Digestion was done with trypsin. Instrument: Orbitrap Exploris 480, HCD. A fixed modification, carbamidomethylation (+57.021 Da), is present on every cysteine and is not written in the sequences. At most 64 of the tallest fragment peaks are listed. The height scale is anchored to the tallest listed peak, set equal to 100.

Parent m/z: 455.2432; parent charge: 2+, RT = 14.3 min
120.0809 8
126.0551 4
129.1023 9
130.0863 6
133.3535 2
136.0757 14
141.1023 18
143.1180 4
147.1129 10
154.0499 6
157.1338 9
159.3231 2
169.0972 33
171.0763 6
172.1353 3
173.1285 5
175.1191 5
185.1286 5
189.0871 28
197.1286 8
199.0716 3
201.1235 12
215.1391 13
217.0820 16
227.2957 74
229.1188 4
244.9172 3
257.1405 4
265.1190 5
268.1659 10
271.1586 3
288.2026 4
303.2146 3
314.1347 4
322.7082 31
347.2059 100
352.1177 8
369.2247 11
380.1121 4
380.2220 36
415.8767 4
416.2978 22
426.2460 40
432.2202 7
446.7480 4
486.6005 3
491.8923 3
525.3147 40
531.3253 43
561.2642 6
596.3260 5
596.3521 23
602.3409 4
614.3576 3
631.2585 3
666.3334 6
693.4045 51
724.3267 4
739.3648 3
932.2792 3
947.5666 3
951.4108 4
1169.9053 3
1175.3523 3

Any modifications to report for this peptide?
No.

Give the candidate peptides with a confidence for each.
SEPAVGPPR (prob. 0.99)

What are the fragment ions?
y1 = 175.1191 | y3 = 369.2247 | y4 = 426.2460 | y5 = 525.3147 | y6 = 596.3521 | y7 = 693.4045 | y7 2+ = 347.2059 | b2 = 217.0820 | b3 = 314.1347 | b2-H2O = 199.0716 | a2 = 189.0871 | PAV internal = 268.1659